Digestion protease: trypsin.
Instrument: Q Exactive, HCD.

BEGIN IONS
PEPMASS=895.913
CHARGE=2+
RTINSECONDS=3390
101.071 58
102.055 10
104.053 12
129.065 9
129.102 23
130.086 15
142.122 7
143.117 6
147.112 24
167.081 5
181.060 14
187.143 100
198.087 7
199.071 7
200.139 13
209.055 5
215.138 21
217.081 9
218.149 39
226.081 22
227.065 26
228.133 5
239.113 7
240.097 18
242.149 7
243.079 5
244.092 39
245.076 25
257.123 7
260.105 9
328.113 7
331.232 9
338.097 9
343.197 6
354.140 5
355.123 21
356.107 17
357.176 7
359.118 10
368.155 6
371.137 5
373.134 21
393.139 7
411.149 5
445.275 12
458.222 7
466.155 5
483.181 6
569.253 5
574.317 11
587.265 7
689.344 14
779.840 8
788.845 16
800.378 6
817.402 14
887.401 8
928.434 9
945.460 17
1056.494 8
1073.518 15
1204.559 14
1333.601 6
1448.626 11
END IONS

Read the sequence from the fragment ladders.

Neutral mass 1789.811 Da (precursor m/z 895.913, 2+).

Reading from the C-terminal end, the y series starts at water plus a proton (19.018):
y1 147.112: +128.094 = K
y2 218.149: +71.037 = A
y3 331.232: +113.083 = L/I
y4 445.275: +114.043 = N
y5 574.317: +129.042 = E
y6 689.344: +115.027 = D
y7 817.402: +128.058 = Q
y8 945.460: +128.058 = Q
y9 1073.518: +128.058 = Q
y10 1204.559: +131.041 = M
y11 1333.601: +129.042 = E
y12 1448.626: +115.025 = D
What remains between the final y ion and the whole peptide (MH+)? 342.19 = a gap consistent with R + W

b ions in order from the N-terminus, measured from a proton (1.007):
b2 215.138: +214.131 = a gap consistent with L/I + T
b3 343.197: +128.059 = Q
b4 458.222: +115.025 = D
b5 587.265: +129.043 = E

The steps fix (214.131 Da)QDEMQQQDENLAK, where a mass stands for residues that they leave open. Leu and Ile weigh the same, so both are written L.

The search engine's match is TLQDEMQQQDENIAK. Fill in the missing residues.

The gap of 214.131 is TL, calculated 214.132.
The whole peptide comes to 1789.815 Da, against 1789.811 measured.

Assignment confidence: 0.99
Peak annotations:
101.071,Q immonium
102.055,E immonium
104.053,M immonium
129.102,y1-H2O+
130.086,y1-NH3+
147.112,y1+
187.143,a2+
200.139,y2-H2O+
215.138,b2+
217.081,int(DE-CO)
218.149,y2+
227.065,int(DE-H2O)
228.133,int(NI)
242.149,int(LQ)
244.092,int(QD)
245.076,int(DE)
257.123,int(QQ)
260.105,int(MQ)
331.232,y3+
343.197,b3+
355.123,int(QDE-H2O)
357.176,int(LQD)
359.118,int(DEN)
373.134,int(QDE)
445.275,y4+
458.222,b4+
569.253,b5-H2O+
574.317,y5+
587.265,b5+
689.344,y6+
779.840,y13-H2O++
788.845,y13++
800.378,y7-NH3+
817.402,y7+
887.401,parent-NH3++
928.434,y8-NH3+
945.460,y8+
1056.494,y9-NH3+
1073.518,y9+
1204.559,y10+
1333.601,y11+
1448.626,y12+